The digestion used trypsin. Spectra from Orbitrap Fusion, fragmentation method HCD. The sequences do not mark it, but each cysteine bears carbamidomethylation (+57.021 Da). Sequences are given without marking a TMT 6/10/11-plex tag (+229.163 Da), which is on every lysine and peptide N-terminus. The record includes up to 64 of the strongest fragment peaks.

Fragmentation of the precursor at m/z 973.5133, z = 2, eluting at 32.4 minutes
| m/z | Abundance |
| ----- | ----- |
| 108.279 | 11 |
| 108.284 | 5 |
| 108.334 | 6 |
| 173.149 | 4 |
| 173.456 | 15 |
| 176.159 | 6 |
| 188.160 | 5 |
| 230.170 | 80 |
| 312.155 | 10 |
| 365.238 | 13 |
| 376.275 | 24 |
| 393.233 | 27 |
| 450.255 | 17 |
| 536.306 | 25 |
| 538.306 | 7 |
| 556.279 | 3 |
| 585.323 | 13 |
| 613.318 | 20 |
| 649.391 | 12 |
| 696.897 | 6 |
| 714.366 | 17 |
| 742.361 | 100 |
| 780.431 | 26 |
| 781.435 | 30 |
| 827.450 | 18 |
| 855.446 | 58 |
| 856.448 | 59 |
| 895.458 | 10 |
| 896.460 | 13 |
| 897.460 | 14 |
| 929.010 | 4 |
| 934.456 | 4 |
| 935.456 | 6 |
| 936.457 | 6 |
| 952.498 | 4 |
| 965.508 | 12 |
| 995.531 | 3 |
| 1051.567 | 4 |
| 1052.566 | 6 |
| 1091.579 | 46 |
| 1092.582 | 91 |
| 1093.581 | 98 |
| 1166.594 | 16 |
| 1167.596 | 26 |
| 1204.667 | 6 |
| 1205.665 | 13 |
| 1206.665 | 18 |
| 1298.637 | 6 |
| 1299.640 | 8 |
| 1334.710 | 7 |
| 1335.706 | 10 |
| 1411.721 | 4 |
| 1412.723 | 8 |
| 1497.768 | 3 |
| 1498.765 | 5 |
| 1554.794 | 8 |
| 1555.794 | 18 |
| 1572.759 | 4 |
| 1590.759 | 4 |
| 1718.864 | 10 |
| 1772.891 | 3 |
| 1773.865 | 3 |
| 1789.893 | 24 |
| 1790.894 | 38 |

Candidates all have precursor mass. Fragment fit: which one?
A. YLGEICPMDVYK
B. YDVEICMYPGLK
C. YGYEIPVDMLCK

C (YGYEIPVDMLCK).

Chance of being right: 99%
Explained peaks:
m/z 230.170: cleaved tag
m/z 312.155: PVD internal
m/z 365.238: a1
m/z 376.275: y1
m/z 393.233: b1
m/z 450.255: b2
m/z 536.306: y2
m/z 556.279: PVDML internal
m/z 585.323: a3
m/z 613.318: b3
m/z 649.391: y3
m/z 714.366: a4
m/z 742.361: b4
m/z 780.431: y4
m/z 827.450: a5
m/z 855.446: b5
m/z 856.448: b5 M+1
m/z 895.458: y5
m/z 952.498: b6
m/z 1051.567: b7
m/z 1091.579: y7
m/z 1166.594: b8
m/z 1204.667: y8